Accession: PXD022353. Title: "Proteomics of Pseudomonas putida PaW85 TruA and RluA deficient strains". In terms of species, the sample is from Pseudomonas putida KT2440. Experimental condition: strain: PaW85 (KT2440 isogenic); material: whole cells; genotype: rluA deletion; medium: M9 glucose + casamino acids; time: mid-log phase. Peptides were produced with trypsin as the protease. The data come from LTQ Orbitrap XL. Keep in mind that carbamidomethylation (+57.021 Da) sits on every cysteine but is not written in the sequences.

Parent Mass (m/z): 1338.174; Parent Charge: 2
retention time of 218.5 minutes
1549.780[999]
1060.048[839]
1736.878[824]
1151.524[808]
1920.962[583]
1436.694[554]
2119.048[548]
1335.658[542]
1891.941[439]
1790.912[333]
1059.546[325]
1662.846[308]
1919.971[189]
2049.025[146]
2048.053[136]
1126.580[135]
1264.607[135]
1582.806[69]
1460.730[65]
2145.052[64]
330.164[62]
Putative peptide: VQSELAQEQILTAIRDEGYQAELA (confidence 45%); VQSELAQEQILTAIRDEGYQAEIA (confidence 45%)
The sequence fits with Ile and with Leu.
Assigned peaks for the first candidate:
ion	m/z
int(SEL)	330.16
y19^2+	1060.05
b10	1126.58
y10	1151.52
y11	1264.61
y12	1335.66
y13	1436.69
y14	1549.78
y15	1662.85
y16	1790.91
y17	1919.97
y18	2048.05
y19	2119.05
b19	2145.05